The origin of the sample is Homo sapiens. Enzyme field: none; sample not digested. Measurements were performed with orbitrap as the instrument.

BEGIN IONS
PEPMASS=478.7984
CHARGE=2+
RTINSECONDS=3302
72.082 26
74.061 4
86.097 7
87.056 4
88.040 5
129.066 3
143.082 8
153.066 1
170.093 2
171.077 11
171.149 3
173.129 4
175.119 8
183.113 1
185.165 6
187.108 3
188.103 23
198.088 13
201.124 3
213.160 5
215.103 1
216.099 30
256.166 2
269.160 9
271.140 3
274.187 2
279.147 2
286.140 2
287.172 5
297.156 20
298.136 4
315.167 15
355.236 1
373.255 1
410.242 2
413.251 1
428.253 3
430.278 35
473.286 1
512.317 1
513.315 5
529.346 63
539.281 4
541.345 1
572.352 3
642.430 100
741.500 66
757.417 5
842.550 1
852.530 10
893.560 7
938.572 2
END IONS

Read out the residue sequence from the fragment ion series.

The precursor ion at m/z 478.7984 carries charge 2+, so its neutral mass is 955.582 Da.

y ladder (C-terminus first), start = water + proton (19.018):
y1 175.119: +156.101 = R
y2 274.187: +99.068 = V
y3 373.255: +99.068 = V
y4 430.278: +57.023 = G
y5 529.346: +99.068 = V
y6 642.430: +113.084 = L/I
y7 741.500: +99.070 = V
y8 842.550: +101.050 = T
The last y ion falls 114.04 short of MH+, which corresponds to N

Start at 1.007 (a proton) and follow the b series from the N-terminus:
b2 216.099: +215.092 = a gap, perhaps N + T, or Q + S
b3 315.167: +99.068 = V
b4 428.253: +113.086 = L/I

It matches NTVIVGVVR, which is 955.581 Da by calculation. Caveat: nothing in these steps tells L from I.

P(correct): 99%
What each peak is: y6 642.430, y7 741.500, y5 529.346, y4 430.278, b2 216.099, immonium V 72.082, a2 188.103, b3-H2O 297.156, b3 315.167, b2-H2O 198.088, y1 175.119, immonium L/I 86.097, int VI-CO 185.165, int VI 213.160, a3 287.172, int TV-CO 173.129, immonium T 74.061, a1 87.056, int TV 201.124, b4 428.253, y2 274.187, int VGV 256.166, b4-H2O 410.242, y8 842.550, int VGVV 355.236, y5-NH3 512.317, y3 373.255, int TV-H2O 183.113, y4-NH3 413.251